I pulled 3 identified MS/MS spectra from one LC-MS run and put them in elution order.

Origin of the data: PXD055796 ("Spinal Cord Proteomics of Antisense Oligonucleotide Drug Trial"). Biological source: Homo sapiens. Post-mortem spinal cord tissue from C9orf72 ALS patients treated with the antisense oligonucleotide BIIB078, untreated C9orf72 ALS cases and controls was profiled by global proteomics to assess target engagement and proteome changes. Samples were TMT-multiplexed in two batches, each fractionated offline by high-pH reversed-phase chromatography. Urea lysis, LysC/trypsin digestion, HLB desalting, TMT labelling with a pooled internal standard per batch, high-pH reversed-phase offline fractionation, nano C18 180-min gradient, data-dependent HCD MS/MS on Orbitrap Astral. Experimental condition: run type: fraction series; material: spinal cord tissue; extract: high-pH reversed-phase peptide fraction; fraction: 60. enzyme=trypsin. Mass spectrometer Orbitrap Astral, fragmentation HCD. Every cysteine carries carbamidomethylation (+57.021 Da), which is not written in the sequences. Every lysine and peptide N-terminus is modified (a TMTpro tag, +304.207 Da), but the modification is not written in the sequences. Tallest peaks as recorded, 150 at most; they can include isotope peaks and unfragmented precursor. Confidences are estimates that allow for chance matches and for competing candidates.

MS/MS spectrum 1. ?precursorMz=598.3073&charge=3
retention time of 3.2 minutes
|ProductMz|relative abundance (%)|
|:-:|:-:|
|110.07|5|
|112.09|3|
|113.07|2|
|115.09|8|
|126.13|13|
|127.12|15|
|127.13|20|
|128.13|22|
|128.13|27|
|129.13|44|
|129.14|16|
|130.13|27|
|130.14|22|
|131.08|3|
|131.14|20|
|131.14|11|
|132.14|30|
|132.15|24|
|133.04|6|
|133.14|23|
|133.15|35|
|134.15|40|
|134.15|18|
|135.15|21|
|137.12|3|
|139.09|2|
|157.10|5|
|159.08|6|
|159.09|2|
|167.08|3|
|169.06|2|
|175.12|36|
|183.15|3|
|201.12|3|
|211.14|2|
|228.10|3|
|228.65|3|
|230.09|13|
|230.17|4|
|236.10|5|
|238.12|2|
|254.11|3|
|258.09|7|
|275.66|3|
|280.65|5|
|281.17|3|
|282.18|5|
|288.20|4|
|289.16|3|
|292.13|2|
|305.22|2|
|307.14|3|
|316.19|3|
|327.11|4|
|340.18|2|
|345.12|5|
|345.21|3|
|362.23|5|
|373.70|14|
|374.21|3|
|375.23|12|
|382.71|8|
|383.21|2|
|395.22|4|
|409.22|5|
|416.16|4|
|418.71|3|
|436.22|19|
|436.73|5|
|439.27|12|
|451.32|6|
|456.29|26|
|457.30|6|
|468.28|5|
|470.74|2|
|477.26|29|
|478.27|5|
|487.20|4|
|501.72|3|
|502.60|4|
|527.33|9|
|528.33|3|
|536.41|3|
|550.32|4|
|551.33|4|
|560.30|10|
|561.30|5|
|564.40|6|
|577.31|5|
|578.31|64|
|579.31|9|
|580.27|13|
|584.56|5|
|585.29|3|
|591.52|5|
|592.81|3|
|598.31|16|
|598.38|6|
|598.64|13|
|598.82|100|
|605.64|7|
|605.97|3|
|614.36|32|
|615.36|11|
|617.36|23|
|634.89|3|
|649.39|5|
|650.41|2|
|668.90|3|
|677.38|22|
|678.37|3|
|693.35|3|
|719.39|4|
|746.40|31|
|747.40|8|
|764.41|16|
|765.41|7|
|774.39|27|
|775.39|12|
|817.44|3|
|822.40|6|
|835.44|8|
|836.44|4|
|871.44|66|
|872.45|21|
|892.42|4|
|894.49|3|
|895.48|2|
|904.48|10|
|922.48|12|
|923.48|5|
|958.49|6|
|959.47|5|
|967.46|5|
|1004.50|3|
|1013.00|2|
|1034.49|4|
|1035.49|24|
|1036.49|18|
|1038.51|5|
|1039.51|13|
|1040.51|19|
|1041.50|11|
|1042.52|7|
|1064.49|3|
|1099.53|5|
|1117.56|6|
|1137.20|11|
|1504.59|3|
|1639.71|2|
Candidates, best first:
1. GDTVSASPCSAPLAR, 99%
Modifications: only the fixed ones; Formula: C68[13C]7H126N20[15N]2O26S; Intensity explained: 67%; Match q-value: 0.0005; Protein's organism: Homo sapiens
Peak labels: 112.09 immonium R-NH3; 126.13 reporter; 127.12 reporter; 127.13 reporter; 128.13 reporter; 128.13 reporter; 129.13 reporter; 129.14 reporter; 130.13 reporter; 130.14 reporter; 131.08 internal SA-CO; 131.14 reporter; 131.14 reporter; 132.14 reporter; 132.15 reporter; 133.04 immonium C(cam); 133.14 reporter; 133.15 reporter; 134.15 reporter; 134.15 reporter; 135.15 reporter; 159.08 internal SA; 175.12 y_1; 183.15 internal PL-CO; 201.12 internal TV; 211.14 internal PL; 228.65 y_4²⁺; 230.09 internal PC-CO; 258.09 internal PC; 282.18 internal APL; 327.11 internal SPC-H2O; 345.12 internal SPC; 362.23 b_1; 416.16 internal ASPC; 436.22 y_8²⁺; 436.73 y_8²⁺ M+1; 439.27 y_4-NH3; 456.29 y_4; 457.30 y_4 M+1; 470.74 y_9-H2O²⁺; 477.26 b_2; 478.27 b_2 M+1; 527.33 y_5; 528.33 y_5 M+1; 550.32 a_3; 560.30 b_3-H2O; 561.30 b_3-H2O M+1; 578.31 b_3; 579.31 b_3 M+1; 598.31 precursor³⁺; 598.64 precursor³⁺ M+1; 614.36 y_6; 615.36 y_6 M+1; 677.38 b_4; 678.37 b_4 M+1; 746.40 b_5-H2O; 747.40 b_5-H2O M+1; 764.41 b_5; 765.41 b_5 M+1; 774.39 y_7; 775.39 y_7 M+1; 817.44 b_6-H2O; 835.44 b_6; 836.44 b_6 M+1; 871.44 y_8; 872.45 y_8 M+1; 922.48 b_7; 923.48 b_7 M+1; 958.49 y_9

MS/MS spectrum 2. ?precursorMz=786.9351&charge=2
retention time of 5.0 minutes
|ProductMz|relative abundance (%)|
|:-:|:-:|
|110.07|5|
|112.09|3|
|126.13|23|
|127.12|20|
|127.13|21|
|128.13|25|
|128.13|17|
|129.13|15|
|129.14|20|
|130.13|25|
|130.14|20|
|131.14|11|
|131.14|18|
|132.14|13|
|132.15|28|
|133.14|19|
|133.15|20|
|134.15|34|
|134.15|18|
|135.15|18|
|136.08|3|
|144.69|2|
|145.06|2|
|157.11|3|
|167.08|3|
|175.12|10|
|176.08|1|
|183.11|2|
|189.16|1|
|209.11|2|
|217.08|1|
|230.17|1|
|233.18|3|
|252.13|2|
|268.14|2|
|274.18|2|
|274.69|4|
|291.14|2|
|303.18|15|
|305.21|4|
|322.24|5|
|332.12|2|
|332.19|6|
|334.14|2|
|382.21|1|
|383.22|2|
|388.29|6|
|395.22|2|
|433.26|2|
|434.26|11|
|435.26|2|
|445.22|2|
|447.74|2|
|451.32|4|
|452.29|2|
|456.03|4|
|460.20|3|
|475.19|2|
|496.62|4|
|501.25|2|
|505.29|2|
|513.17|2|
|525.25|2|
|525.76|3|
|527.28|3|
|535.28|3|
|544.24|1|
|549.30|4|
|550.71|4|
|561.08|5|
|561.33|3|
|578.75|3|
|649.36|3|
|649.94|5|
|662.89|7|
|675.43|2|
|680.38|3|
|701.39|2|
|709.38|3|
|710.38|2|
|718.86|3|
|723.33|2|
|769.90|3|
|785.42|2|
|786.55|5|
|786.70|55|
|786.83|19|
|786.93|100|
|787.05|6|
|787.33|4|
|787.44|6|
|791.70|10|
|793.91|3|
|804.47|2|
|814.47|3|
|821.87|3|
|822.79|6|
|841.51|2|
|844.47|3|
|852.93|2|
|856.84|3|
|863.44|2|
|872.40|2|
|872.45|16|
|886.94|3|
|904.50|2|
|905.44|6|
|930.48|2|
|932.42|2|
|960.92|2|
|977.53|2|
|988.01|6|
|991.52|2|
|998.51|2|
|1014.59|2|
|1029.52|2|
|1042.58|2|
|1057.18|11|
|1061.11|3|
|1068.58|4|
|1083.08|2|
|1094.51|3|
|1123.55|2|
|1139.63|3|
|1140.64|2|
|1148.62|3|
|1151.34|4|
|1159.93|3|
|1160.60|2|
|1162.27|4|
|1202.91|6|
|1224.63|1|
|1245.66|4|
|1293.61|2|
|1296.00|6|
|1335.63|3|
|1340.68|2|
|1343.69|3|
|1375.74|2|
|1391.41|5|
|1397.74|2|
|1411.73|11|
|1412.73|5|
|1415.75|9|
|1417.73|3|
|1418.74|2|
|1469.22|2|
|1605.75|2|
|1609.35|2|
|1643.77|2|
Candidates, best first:
1. EAPGNVGLLDQR, 90%
Modifications: only the fixed ones; Formula: C61[13C]7H114N18[15N]2O22; Intensity explained: 54%; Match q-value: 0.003; Protein's organism: Homo sapiens
Peak labels: 112.09 immonium R-NH3; 126.13 reporter; 127.12 reporter; 127.13 reporter; 128.13 reporter; 128.13 reporter; 129.13 reporter; 129.14 reporter; 130.13 reporter; 130.14 reporter; 131.14 reporter; 131.14 reporter; 132.14 reporter; 132.15 reporter; 133.14 reporter; 133.15 reporter; 134.15 reporter; 134.15 reporter; 135.15 reporter; 157.11 y_1-H2O; 175.12 y_1; 303.18 y_2; 305.21 tag ion; 434.26 b_1; 505.29 b_2; 701.39 y_6; 786.93 precursor²⁺; 787.44 precursor²⁺ M+1; 1014.59 a_8; 1042.58 b_8; 1068.58 y_10; 1139.63 y_11; 1140.64 y_11 M+1

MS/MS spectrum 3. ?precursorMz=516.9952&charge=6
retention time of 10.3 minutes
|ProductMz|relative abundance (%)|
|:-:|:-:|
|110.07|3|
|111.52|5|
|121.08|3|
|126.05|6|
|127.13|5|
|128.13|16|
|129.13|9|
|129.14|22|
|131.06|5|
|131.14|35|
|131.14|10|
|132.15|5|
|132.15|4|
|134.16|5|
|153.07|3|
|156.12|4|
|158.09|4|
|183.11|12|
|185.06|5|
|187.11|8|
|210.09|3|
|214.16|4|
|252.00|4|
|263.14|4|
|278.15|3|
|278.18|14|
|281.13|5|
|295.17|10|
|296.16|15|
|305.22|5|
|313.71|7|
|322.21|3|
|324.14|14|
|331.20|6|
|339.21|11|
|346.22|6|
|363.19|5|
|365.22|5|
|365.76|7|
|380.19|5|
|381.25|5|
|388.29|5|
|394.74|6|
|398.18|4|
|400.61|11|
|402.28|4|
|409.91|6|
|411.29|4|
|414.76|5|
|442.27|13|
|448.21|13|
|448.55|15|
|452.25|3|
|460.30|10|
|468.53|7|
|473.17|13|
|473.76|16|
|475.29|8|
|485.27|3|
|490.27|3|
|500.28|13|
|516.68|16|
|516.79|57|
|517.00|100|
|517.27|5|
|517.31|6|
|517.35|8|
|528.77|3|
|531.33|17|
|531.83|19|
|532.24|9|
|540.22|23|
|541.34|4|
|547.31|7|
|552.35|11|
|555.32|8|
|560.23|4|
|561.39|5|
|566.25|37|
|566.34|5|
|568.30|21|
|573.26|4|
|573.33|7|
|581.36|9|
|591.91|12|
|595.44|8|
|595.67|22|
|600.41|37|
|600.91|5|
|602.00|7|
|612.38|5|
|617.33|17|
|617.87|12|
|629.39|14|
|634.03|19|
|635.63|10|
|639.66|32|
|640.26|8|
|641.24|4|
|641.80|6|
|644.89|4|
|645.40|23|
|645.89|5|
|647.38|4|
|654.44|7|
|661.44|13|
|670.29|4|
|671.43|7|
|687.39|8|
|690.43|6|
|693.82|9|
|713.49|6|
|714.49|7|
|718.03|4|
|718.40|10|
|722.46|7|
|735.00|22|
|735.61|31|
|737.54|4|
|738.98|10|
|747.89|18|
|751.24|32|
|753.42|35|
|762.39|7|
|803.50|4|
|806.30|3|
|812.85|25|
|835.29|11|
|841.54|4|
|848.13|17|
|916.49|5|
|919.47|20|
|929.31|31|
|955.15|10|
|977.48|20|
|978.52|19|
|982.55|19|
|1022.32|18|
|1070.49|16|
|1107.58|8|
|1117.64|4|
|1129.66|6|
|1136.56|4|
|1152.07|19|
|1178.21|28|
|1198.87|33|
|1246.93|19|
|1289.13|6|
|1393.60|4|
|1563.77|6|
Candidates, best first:
1. HIVLKPPTIVTQVIEVNKR, 90%
Modifications: only the fixed ones; Formula: C124[13C]21H249N31[15N]6O35; Intensity explained: 22%; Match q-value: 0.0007; Protein's organism: Homo sapiens
Peak labels: 110.07 immonium H; 127.13 reporter; 128.13 reporter; 129.13 reporter; 129.14 reporter; 131.14 reporter; 131.14 reporter; 132.15 reporter; 132.15 reporter; 134.16 reporter; 158.09 y_1-NH3; 278.18 b_2²⁺; 400.61 b_5³⁺; 442.27 b_1; 475.29 y_5²⁺; 517.00 precursor⁶⁺; 531.83 y_6²⁺; 581.36 y_7²⁺; 600.41 b_5²⁺; 600.91 b_5²⁺ M+1; 645.40 y_8²⁺; 654.44 b_3; 738.98 b_8-H2O²⁺; 803.50 y_4-NH3